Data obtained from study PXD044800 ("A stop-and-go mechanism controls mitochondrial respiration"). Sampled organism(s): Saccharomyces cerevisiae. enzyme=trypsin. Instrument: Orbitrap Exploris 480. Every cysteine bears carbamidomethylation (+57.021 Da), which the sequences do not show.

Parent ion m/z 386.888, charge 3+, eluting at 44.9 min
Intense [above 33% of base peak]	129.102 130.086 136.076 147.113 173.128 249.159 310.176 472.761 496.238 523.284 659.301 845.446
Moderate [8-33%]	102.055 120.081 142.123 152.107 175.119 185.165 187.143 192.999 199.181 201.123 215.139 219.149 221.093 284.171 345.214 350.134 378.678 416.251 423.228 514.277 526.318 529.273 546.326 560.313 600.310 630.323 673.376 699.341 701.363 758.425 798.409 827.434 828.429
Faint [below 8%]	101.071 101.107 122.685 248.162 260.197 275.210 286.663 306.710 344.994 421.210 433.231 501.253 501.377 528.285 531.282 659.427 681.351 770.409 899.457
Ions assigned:
147.11 y1
248.16 y2
345.21 y3
416.25 y4
531.28 y5
758.43 y7
845.45 y8
423.23 y8^2
472.76 y9^2
523.28 y10^2
215.14 b2
129.10 y1-H2O
130.09 y1-NH3
827.43 y8-H2O
828.43 y8-NH3
514.28 y10-H2O^2
187.14 a2
101.11 K immonium
Likeliest peptide: LTVSARDAPTK
Chance of being right: 99%
PTMs: none | Monoisotopic mass: 1157.6404 Da | Matched intensity: 41% | Cleavages seen: 9 of 10 | Species: Saccharomyces cerevisiae | Residues the ladder does not order: A5-R6